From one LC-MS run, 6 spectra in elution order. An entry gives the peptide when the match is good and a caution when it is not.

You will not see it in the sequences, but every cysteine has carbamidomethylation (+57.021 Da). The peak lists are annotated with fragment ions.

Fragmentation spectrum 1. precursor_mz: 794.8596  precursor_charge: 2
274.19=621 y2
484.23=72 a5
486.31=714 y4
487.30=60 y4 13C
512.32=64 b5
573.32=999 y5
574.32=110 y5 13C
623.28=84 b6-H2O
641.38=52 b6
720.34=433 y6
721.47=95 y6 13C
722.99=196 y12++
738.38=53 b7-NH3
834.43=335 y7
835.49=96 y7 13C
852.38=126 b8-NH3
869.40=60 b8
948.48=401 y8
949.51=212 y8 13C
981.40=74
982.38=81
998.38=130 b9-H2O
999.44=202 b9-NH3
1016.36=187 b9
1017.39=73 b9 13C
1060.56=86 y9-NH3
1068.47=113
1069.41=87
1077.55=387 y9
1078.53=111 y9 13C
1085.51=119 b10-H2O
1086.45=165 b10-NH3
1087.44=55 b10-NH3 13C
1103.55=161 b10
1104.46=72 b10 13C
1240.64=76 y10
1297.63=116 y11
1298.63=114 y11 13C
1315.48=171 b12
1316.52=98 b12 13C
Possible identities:
1. SGFGYQ[+0.9840]NNFSPDVR (confidence 0.95)
Mass error: +5.8 ppm

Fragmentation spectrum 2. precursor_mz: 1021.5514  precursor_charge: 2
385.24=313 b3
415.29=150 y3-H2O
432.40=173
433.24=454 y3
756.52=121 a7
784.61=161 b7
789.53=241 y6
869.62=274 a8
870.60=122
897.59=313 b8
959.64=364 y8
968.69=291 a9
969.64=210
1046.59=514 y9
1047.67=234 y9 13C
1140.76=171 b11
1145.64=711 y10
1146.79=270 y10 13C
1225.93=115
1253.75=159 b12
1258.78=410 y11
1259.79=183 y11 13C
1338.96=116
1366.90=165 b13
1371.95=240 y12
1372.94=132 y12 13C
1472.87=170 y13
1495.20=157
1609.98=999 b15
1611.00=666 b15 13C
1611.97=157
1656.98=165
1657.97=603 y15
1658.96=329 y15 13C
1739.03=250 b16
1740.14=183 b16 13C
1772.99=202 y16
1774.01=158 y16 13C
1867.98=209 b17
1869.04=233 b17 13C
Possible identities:
1. LRDGQTLIVSGIIQDQ[+0.9840]ER (confidence 0.75)
2. LRDGQTLIVSGIIQ[+0.9840]DQER (confidence 0.20)

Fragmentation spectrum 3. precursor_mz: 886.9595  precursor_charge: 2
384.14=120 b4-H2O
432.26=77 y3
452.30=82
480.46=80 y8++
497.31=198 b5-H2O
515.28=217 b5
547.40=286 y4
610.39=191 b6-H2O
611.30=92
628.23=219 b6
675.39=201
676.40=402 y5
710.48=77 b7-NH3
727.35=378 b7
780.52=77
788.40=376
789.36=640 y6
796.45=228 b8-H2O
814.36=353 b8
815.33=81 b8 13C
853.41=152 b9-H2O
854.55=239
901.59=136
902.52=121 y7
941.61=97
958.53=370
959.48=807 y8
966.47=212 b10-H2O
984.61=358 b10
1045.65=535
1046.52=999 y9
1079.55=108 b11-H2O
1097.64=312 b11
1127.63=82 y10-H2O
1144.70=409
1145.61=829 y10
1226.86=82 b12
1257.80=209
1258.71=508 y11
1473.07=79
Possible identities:
1. DGQTLIVSGIIQ[+0.9840]DQER (confidence 0.95)
Mass error: +5.2 ppm

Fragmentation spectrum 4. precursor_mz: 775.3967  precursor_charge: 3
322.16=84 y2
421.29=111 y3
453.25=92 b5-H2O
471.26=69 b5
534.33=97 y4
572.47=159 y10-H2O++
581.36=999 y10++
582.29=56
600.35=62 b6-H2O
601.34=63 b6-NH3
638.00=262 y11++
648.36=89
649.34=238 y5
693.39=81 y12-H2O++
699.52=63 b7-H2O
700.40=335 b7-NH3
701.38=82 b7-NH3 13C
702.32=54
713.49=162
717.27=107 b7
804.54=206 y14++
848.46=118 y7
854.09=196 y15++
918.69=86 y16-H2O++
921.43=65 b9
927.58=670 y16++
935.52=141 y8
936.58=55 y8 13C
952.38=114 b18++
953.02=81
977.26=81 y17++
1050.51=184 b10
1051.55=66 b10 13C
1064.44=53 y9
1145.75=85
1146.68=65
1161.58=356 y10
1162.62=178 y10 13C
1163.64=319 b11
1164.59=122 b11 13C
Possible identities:
1. VGNTVFVGFELPESAQN[+0.9840]IVM[+15.9949]R (confidence 0.65)
2. VGNTVFVGFELPESAQ[+0.9840]NIVM[+15.9949]R (confidence 0.35)

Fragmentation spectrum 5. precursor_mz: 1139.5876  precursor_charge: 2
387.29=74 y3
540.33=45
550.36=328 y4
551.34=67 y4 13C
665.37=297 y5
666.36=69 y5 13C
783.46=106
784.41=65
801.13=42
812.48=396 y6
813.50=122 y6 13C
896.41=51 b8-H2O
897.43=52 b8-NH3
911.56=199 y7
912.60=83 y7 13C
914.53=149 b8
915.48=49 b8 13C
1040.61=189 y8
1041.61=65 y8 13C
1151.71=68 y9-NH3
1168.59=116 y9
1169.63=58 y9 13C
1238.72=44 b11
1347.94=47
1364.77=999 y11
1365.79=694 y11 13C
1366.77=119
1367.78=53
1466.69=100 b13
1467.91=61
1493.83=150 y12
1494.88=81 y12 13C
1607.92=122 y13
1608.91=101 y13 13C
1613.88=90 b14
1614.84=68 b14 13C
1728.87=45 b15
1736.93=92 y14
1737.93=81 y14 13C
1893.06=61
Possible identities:
1. ISLDIENEPVQEVFN[+0.9840]YVLR (confidence 0.98)
Mass error: +3.4 ppm

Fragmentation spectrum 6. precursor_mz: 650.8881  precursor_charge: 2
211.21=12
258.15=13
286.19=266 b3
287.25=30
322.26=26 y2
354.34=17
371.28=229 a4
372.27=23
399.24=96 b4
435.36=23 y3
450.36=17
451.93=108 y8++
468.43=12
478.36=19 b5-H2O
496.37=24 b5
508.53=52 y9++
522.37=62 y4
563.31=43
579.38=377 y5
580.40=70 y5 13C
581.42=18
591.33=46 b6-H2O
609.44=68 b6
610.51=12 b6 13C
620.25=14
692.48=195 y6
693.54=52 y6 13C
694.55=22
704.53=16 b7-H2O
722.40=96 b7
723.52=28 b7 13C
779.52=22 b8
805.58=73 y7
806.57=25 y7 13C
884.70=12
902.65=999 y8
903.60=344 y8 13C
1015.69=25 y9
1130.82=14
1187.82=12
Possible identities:
1. LGDLPILGSLFR (confidence 0.99)
Mass error: +5.1 ppm

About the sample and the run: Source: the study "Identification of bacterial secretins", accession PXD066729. Sample conditions: organism: Limnospira platensis (Arthrospira platensis); material: cell envelope. Enzyme used for proteolysis: trypsin. MS instrument: LTQ Orbitrap Elite | fragmentation: CID. The fragment scans are low resolution (about ±0.5 m/z).